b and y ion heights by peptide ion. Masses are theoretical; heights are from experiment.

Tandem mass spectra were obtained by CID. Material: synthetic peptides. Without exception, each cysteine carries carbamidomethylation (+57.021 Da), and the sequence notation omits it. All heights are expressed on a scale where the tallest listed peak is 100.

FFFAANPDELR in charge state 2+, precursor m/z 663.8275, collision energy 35
288.203 7 y2
295.144 35 b2
372.188 2 y6++
407.706 1 y7++
417.246 5 y3
442.213 28 b3
443.225 7 y8++
513.250 20 b4
516.759 56 y9++
532.273 8 y4
584.287 42 b5
590.293 10 y10++
629.325 100 y5
698.330 25 b6
743.368 100 y6
795.382 2 b7
814.405 77 y7
885.442 51 y8
910.409 3 b8
1032.511 72 y9
1039.452 5 b9
1152.536 5 b10

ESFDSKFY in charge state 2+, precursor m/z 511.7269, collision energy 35
182.081 94 y1
217.082 9 b2
329.150 51 y2
330.155 9 y5++
364.150 2 b3
403.690 55 y6++
421.190 11 b7++
447.206 4 y7++
457.245 100 y3
479.177 13 b4
544.277 96 y4
659.304 68 y5
694.304 8 b6
806.372 40 y6
841.373 23 b7

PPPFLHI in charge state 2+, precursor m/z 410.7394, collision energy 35
132.102 2 y1
195.113 7 b2
269.161 8 y2
313.687 21 y5++
345.192 74 b6++
362.213 100 y6++
382.245 5 y3
529.313 2 y4
552.318 26 b5
626.366 39 y5
689.377 11 b6
723.419 18 y6

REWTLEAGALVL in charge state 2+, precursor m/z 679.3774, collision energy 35
231.170 3 y2
344.254 2 y3
472.230 3 b3
507.754 17 b9++
543.350 3 y6
564.296 71 b10++
613.830 100 b11++
686.362 1 b5
815.405 5 b6
886.524 4 y9
943.463 1 b8
1014.500 14 b9
1127.584 18 b10

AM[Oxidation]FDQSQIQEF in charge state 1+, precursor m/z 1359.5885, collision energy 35
423.187 2 y3
481.175 6 b4
536.271 2 y4
609.234 12 b5
664.330 6 y5
696.266 8 b6
751.362 7 y6
824.324 26 b7
879.421 8 y7
937.408 82 b8
994.448 5 y8
1065.467 37 b9
1141.516 13 y9
1194.510 100 b10
1288.551 2 y10

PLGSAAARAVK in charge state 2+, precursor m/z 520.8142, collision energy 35
211.144 19 b2
246.181 4 y2
268.166 11 b3
317.218 7 y3
343.719 3 y7++
355.198 13 b4
362.709 12 b8++
387.235 3 y8++
398.227 22 b9++
415.746 37 y9++
426.235 9 b5
447.761 26 b10++
472.288 47 y10++
473.319 14 y4
497.272 12 b6
544.357 16 y5
568.309 4 b7
615.394 34 y6
686.431 30 y7
724.410 12 b8
773.463 15 y8
795.447 13 b9
830.484 100 y9
894.516 46 b10
943.568 11 y10